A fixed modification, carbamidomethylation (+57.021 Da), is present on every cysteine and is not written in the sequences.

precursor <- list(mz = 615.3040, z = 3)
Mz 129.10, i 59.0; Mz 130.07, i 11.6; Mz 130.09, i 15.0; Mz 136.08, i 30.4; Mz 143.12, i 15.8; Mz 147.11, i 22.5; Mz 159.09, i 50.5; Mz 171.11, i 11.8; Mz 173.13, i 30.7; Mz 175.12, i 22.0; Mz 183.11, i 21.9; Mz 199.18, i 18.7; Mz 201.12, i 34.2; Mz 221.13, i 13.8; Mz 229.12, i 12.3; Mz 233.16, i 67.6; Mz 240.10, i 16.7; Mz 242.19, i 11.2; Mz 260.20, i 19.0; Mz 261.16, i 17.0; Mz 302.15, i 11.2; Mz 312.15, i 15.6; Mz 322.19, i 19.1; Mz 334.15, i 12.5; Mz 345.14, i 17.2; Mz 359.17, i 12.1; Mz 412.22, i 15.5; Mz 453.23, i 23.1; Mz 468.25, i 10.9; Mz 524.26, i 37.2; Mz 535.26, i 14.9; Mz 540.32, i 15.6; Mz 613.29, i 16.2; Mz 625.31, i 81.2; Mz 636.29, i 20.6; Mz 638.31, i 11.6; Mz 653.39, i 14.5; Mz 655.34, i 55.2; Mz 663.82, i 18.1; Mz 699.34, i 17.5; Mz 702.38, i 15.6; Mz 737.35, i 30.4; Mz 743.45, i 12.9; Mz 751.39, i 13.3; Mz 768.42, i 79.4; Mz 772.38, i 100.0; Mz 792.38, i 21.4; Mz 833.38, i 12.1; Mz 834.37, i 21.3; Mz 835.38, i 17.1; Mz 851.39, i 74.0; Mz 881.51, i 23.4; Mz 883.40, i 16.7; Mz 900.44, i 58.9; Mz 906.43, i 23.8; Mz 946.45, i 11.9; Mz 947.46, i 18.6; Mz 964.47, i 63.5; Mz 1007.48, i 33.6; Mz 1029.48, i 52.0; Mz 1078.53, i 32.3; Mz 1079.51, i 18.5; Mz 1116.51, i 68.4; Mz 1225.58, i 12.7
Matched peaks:
mz,ion
147.11,y1
906.43,y8
1007.48,y9
1078.53,y10
1225.58,y11
613.29,y11^2
663.82,y12^2
699.34,y13^2
792.38,y14^2
261.16,b2
129.10,y1-H2O
130.09,y1-NH3
233.16,a2
359.17,internal WAT
159.09,immonium W
Peptide call: LFWATFATADQKEGMK [very strong]
Molecular formula: C85H126N20O24S; Precursor mass error: -3.9 ppm; Matched intensity: 24%; Backbone bonds with an ion: 8 of 15; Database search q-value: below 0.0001; Source protein: Probable enoyl-CoA hydratase, mitochondrial (A0A7M7PYG9); Observed mass: 1842.890 Da; Stretches of unproven order: L1-F2, A9-M15

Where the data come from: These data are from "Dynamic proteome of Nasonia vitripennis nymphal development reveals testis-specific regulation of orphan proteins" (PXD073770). The sample is from Nasonia vitripennis. Peptides were produced with trypsin as the protease. Measurements were performed with Q Exactive HF as the instrument.